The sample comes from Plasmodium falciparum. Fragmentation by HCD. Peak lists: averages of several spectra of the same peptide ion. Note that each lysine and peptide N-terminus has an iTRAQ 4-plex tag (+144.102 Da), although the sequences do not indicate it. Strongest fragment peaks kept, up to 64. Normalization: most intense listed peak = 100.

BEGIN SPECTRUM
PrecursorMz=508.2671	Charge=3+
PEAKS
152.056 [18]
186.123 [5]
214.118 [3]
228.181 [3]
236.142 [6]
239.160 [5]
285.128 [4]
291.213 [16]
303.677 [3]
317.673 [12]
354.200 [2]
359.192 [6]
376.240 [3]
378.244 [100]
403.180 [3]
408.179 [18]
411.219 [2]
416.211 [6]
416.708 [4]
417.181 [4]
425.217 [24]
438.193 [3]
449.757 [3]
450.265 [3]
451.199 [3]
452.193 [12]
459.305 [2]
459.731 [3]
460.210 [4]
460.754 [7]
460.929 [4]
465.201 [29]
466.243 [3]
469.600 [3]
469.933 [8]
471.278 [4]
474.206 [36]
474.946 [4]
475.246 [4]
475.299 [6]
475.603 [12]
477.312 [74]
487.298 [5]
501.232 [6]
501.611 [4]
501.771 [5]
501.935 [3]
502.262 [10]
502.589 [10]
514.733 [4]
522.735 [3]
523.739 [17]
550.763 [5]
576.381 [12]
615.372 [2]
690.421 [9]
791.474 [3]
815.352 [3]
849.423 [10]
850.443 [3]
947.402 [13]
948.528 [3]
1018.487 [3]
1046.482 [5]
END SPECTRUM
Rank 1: RTS(+79.97)YTNVVSK 65% / RT(+79.97)SYTNVVSK 35%
The peaks do not settle the modification site.
Annotation (first sequence): y1 at 291.213; y2 at 378.244; y3 at 477.312; y3 2+ at 239.160; y4 at 576.381; y5 at 690.421; y6 at 791.474; b3 2+ at 285.128; b5 2+ at 417.181; b6 at 947.402; b6 2+ at 474.206; b7 at 1046.482; b7 2+ at 523.739; y3-H2O at 459.305; b3-H3PO4 at 471.278; b3-H3PO4 2+ at 236.142; b4-H3PO4 2+ at 317.673; b5-H2O at 815.352; b5-H2O 2+ at 408.179; b6-H3PO4 at 849.423; b6-H3PO4 2+ at 425.217; b6-H2O 2+ at 465.201; b7-H2O 2+ at 514.733; a7 at 1018.487; precursor-H3PO4 3+ at 475.603; precursor-H2O 3+ at 502.262; precursor-NH3 3+ at 502.589; int. NV-CO at 186.123; int. NV at 214.118